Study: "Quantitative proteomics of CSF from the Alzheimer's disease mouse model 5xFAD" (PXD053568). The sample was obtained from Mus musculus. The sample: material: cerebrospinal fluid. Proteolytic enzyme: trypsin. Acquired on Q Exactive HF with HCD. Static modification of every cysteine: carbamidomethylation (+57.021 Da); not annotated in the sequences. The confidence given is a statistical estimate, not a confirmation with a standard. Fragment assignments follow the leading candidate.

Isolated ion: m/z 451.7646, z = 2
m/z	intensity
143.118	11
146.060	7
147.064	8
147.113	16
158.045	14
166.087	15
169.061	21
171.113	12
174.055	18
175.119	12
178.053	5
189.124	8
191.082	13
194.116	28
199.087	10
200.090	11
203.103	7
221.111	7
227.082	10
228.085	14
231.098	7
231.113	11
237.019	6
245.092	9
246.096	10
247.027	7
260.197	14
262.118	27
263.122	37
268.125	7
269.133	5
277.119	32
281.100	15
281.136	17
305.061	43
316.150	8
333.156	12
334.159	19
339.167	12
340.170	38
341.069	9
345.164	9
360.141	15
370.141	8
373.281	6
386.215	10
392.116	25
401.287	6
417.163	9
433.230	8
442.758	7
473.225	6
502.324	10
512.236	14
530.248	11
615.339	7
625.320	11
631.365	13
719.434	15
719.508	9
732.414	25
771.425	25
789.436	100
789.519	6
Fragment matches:
| m/z | ion |
|---|---|
| 789.44 | y7 |
| 732.41 | y6 |
| 771.43 | y7-H2O |
| 147.11 | y1 |
| 360.14 | int. TEE |
| 260.20 | y2 |
| 512.24 | b5-H2O |
| 631.37 | y5 |
| 171.11 | b2 |
| 530.25 | b5 |
| 143.12 | a2 |
| 625.32 | b6-H2O |
| 386.22 | y7-H2O^2+ |
| 502.32 | y4 |
| 417.16 | int. GTEE |
| 442.76 | precursor-H2O^2+ |
| 473.23 | int. TEEI |
| 373.28 | y3 |
Putative IDs:
#1 IGTEEIIK [0.99]
PTMs: none; Elemental formula: C40H71N9O14; Monoisotopic mass: 901.5120 Da; Explained intensity: 33%; Backbone bonds with an ion: 7 of 7; Protein: Receptor-type tyrosine-protein phosphatase zeta (Ptprz1, B9EKR1); Observed mass: 901.515 Da; Order not fixed by the main ion series: none